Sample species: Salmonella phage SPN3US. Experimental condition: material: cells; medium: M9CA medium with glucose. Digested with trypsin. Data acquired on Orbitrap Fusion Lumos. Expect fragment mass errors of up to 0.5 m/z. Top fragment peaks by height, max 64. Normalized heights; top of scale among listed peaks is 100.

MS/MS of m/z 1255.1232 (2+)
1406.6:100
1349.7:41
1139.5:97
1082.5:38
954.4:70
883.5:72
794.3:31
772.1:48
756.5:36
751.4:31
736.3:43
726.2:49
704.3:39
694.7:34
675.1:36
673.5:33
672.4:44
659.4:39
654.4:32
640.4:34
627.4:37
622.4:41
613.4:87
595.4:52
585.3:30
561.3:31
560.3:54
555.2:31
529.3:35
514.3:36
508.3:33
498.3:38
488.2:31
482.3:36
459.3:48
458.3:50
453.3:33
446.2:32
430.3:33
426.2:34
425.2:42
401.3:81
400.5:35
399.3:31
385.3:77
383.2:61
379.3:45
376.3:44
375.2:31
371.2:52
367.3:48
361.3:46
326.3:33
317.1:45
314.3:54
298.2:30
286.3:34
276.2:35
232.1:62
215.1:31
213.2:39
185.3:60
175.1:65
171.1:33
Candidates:
#1 IVTALDIM(ox)TEGPLGGAAFNNEFGR: very strong, 99%
Modifications: oxidation on M8 | Chemical formula: C110H173N29O36S | Error: -0.0 ppm | Explained intensity: 40% | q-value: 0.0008
Ions assigned:
175.1 → y1+
213.2 → b2+
232.1 → y2+
286.3 → a3+
314.3 → b3+
367.3 → b4-H2O+
379.3 → y3+
385.3 → b4+
498.3 → b5+
508.3 → y4+
595.4 → b6-H2O+
613.4 → b6+
622.4 → y5+
736.3 → y6+
883.5 → y7+
954.4 → y8+
1082.5 → y10+
1139.5 → y11+
1349.7 → y13+
1406.6 → y14+